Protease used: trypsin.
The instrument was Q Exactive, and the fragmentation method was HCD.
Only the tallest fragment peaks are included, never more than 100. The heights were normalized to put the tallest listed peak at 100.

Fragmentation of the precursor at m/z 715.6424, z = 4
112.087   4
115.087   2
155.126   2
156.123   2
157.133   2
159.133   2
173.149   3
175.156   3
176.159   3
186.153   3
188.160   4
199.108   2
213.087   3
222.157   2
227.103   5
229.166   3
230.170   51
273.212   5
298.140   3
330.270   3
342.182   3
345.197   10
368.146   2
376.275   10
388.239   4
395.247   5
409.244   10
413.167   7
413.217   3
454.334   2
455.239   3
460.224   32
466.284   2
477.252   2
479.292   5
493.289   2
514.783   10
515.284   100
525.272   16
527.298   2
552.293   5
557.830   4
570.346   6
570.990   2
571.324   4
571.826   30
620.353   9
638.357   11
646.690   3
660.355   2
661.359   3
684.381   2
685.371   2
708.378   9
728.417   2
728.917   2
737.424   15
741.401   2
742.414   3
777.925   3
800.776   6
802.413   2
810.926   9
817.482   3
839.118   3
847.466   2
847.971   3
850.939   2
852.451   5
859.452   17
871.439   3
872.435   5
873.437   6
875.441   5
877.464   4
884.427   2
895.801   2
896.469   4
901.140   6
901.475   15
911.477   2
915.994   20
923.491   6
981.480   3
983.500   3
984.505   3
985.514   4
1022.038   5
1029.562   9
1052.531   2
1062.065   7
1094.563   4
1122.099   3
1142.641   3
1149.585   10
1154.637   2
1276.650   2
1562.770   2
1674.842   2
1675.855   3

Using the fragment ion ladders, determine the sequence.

Precursor record: m/z 715.6424 | charge 4+ | neutral mass 2858.540 Da.

y series, C-terminal end first, starting from the mass of water plus a proton (19.018):
y1 376.275: +357.257 = K(+229.16)
y2 525.272: +148.997 = C(+45.99)
y3 638.357: +113.085 = L/I
y4 737.424: +99.067 = V
y5 852.451: +115.027 = D
y6 923.491: +71.040 = A
y7 1052.531: +129.040 = E
y8 1149.585: +97.054 = P
From the final y ion to the whole peptide (MH+): 1709.96 = an unread stretch

For the b series, read from the N-terminus and start from a proton (1.007):
b1 345.197: +344.190 = D with the terminal +229.16
b2 460.224: +115.027 = D
b3 817.482: +357.258 = K(+229.16)
b5 1029.562: +212.080 = possibly D + P
b6 1142.641: +113.079 = L/I

From b 1142.641, y 1149.585 and the neutral mass: 568.33 = an unread stretch

Putting the steps together: (+229.16)-DDK(+229.16)[gap 212.080]L[gap 568.33]PEADVLC(+45.99)K(+229.16). This is not a full sequence. Read L as L or I.

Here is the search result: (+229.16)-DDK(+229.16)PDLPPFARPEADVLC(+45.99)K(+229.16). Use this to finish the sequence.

PD weighs 212.080, for the gap of 212.080.
PPFAR weighs 568.312, for the gap of 568.33.
Peptide mass: 2858.528 Da (calculated).

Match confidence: firm, 99%
Explained peaks: b5(2+) (515.284), cleaved tag (230.170), b2 (460.224), b6(2+) (571.826), y14(2+) (915.994), y13(2+) (859.452), y2 (525.272), y4 (737.424), y3 (638.357), y1 (376.275), b3(2+) (409.244), y8 (1149.585), b1 (345.197), b15(3+) (708.378), b5 (1029.562), y12(2+) (810.926), b7(2+) (620.353), internal PEAD (413.167), b15(2+) (1062.065), y17(3+) (800.776), internal DK(+229.16)P (570.346), y6 (923.491), y5 (852.451), internal PE (227.103), y16(2+) (1022.038), b11(3+)+i (571.324), R-17 immonium (112.087), b9(2+) (742.414), b6 (1142.641), internal PD (213.087), b10(2+) (777.925), b11-17(2+)+i (847.971), internal PEA (298.140), internal PPFA (413.217), internal PPF (342.182), y18(3+) (839.118), b3 (817.482), internal PE-28 (199.108), b16(3+) (741.401), b11(3+) (570.990), y13-17(2+) (850.939), y7 (1052.531), b11-17(2+) (847.466), internal DK(+229.16)PD (685.371), y12-17(2+) (802.413)